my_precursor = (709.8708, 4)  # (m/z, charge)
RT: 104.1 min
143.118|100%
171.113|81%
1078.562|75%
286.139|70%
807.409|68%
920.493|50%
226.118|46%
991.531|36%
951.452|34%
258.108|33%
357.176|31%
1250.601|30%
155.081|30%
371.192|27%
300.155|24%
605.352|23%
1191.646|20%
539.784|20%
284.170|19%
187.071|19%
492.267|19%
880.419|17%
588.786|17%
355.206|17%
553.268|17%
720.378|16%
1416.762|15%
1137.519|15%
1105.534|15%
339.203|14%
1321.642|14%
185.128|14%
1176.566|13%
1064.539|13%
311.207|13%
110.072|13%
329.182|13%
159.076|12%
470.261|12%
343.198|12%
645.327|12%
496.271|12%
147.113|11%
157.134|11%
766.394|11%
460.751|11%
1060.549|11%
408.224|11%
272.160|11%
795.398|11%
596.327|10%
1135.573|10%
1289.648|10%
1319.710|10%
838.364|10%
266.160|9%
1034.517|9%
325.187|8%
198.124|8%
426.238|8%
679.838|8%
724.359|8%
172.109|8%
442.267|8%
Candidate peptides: {"VADALASAAGHLDDLPGALSALSDLHAHK": 0.99}
Modifications: none; Theoretical neutral mass: 2835.4515 Da; Bond coverage: 17 of 28; Protein match: Hemoglobin subunit alpha (Hba, P01942); Position in protein: 63-91; Species: Mus musculus; Precursor neutral mass: 2835.454 Da; Order not shown by the fragments: V1-A2, A6-L15, G17-A18
Matched peaks:
y1	147.113
y2	284.170
y3	355.206
y4	492.267
y5	605.352
y6	720.378
y7	807.409
y8	920.493
y8 2+	460.751
y9	991.531
y9 2+	496.271
y10	1078.562
y10 2+	539.784
y11	1191.646
y11 2+	596.327
y13	1319.710
y14	1416.762
b2	171.113
b3	286.139
b4	357.176
b5	470.261
y2-H2O	266.160
y10-H2O	1060.549
a2	143.118
a4	329.182
a5	442.267
int. PG	155.081
int. AL-CO	157.134
int. AS	159.076
int. AL	185.128
int. AD	187.071
int. PGA	226.118
int. ADA	258.108
int. LAS	272.160
int. DAL	300.155
int. LPGA	339.203
int. ALAS	343.198
int. ADAL	371.192
int. PGALS	426.238
imm(H)	110.072

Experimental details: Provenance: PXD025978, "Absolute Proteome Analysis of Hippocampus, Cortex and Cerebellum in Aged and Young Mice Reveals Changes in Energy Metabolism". Organism of origin: Mus musculus. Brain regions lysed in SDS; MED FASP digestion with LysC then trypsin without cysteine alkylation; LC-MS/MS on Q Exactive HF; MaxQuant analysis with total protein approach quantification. Cleavage enzyme: trypsin. MS2 spectra: HCD, acquired on Q Exactive HF.